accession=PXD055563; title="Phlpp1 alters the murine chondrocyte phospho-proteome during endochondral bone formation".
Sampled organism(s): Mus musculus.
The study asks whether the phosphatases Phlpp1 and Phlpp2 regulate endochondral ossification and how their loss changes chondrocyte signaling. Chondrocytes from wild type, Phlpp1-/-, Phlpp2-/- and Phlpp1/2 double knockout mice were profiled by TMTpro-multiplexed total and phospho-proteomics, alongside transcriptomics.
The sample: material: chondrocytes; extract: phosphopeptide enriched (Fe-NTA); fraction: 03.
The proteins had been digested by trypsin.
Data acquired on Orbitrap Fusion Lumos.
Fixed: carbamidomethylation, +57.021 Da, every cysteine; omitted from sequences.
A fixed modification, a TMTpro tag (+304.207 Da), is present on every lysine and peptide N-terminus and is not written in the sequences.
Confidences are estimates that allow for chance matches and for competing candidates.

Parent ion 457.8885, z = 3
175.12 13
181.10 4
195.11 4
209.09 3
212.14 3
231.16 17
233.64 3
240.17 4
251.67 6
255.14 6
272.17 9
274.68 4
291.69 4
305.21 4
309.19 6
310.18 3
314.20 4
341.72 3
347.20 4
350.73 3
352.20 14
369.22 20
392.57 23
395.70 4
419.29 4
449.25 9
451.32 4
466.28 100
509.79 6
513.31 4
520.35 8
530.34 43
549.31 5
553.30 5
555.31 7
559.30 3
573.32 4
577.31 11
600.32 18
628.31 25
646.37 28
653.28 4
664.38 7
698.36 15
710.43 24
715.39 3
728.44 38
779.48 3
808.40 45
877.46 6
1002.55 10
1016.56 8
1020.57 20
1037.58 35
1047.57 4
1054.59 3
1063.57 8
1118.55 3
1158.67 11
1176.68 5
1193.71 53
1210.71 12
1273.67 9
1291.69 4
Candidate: RS[+79.9663]PT[+79.9663]PPPR (99%)
Chemical formula: C47[13C]7H93N15[15N]2O20P2 | Calculated mass: 1370.6434 Da | Error: +0.2 ppm | Intensity explained: 47% | Bond coverage: 6 of 7 | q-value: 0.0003 | Protein: Serine/arginine repetitive matrix protein 1 (Srrm1, Q52KI8) | Residues: 590-597 | Species: Mus musculus | Measured neutral mass: 1370.644 Da
Marked peaks:
175.12,y1
272.17,y2
369.22,y3
466.28,y4
233.64,y4 2+
231.16,b1 2+
628.31,b2
255.14,y2-NH3
352.20,y3-NH3
449.25,y4-NH3
549.31,y5-H3PO4
646.37,y6-H3PO4
530.34,b2-H3PO4
314.20,b3-H3PO4 2+
808.40,b4-H3PO4
600.32,a2
195.11,internal PP
305.21,whole tag